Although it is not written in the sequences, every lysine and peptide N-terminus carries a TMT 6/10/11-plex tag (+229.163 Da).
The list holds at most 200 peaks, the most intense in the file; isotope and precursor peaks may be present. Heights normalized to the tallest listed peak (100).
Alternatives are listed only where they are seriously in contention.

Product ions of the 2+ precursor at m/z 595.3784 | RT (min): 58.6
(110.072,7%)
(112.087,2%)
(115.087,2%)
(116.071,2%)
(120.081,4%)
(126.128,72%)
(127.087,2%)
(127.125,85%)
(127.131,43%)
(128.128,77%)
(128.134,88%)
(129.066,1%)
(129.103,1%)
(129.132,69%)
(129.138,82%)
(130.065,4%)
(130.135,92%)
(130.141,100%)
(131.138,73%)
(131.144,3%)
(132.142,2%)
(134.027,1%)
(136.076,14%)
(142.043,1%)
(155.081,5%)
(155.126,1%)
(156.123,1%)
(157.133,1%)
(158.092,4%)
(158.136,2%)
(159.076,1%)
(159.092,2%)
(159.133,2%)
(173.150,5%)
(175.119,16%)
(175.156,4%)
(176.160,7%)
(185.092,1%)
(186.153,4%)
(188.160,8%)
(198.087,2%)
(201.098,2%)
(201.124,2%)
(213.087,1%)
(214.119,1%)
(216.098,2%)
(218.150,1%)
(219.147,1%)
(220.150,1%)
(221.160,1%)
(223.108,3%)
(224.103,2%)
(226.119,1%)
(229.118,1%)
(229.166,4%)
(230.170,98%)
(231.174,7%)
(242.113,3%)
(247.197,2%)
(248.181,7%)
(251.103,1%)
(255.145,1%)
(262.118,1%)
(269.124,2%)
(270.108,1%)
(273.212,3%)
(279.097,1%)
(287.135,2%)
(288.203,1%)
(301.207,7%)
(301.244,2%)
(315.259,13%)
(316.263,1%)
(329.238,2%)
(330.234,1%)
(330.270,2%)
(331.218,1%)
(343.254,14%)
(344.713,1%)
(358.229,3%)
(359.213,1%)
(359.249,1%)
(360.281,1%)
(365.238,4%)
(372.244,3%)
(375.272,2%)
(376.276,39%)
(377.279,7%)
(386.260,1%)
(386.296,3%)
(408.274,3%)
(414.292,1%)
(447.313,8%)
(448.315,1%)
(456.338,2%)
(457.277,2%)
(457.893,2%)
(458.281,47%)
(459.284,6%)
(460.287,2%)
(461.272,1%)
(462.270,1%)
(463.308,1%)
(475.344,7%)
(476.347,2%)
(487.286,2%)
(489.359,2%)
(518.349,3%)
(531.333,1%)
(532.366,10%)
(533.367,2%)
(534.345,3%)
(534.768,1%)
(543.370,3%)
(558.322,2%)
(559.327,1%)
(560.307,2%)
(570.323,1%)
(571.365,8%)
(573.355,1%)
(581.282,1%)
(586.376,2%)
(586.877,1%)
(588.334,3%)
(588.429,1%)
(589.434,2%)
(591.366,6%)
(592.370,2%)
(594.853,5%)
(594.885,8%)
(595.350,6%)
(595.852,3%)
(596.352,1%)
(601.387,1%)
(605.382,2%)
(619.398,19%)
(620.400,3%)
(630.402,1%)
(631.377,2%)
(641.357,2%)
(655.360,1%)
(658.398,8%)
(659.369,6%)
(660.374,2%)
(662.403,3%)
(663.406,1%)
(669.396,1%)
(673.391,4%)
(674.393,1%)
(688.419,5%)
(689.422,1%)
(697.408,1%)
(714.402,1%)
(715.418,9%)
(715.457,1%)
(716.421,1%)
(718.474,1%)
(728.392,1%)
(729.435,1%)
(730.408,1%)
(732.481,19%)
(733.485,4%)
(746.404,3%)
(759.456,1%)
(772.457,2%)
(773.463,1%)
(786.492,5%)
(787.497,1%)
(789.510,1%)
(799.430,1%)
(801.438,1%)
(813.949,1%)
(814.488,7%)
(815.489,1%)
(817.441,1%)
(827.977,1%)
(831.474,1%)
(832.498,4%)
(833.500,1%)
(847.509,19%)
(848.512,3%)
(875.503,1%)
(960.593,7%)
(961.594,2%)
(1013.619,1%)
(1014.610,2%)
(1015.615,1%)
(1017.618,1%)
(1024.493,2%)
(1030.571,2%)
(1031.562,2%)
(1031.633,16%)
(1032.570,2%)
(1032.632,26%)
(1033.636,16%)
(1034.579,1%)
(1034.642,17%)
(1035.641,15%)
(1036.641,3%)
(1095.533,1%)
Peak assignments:
130.141	reporter ion
230.170	cleaved tag
130.135	reporter ion
128.134	reporter ion
127.125	reporter ion
129.138	reporter ion
128.128	reporter ion
131.138	reporter ion
126.128	reporter ion
129.132	reporter ion
458.281	b_2+
127.131	reporter ion
376.276	y_1+
847.509	y_6+
619.398	y_4+
732.481	y_5+
343.254	b_1+
315.259	a_1+
532.366	y_3+
715.418	b_5+
571.365	b_3+
658.398	b_4+
814.488	b_6+
231.174	cleaved tag isotope
475.344	y_2+
377.279	y_1+ isotope
459.284	b_2+ isotope
786.492	a_6+
733.485	y_5+ isotope
543.370	a_3+
131.144	reporter ion
358.229	y_5-NH3++
848.512	y_6+ isotope
620.400	y_4+ isotope
476.347	y_2+ isotope
533.367	y_3+ isotope
586.376	precursor-H2O++
132.142	reporter ion isotope
460.287	b_2+ 2nd isotope
716.421	b_5+ isotope
815.489	b_6+ isotope
715.457	y_5-NH3+
601.387	y_4-H2O+
586.877	precursor-H2O++ isotope
787.497	a_6+ isotope
359.249	y_1-NH3+
630.402	a_4+
316.263	a_1+ isotope
697.408	b_5-H2O+
Interpretation: IDISGVK
Probability: 0.99
PTMs: only the fixed ones
Calculated mass: 1188.7484 Da
Error: -5.1 ppm
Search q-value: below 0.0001
Observed mass: 1188.742 Da

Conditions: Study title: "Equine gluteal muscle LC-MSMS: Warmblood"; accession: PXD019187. The sample was taken from Equus caballus. Recorded for this sample: strain: Warmblood; material: gluteus medius muscle; mixed groups: myofibrillar myopathy and control horses in one TMT10 set; extract: RIPA buffer protein extract, tryptic peptides. Enzyme used for proteolysis: trypsin. Data were collected on Q Exactive HF.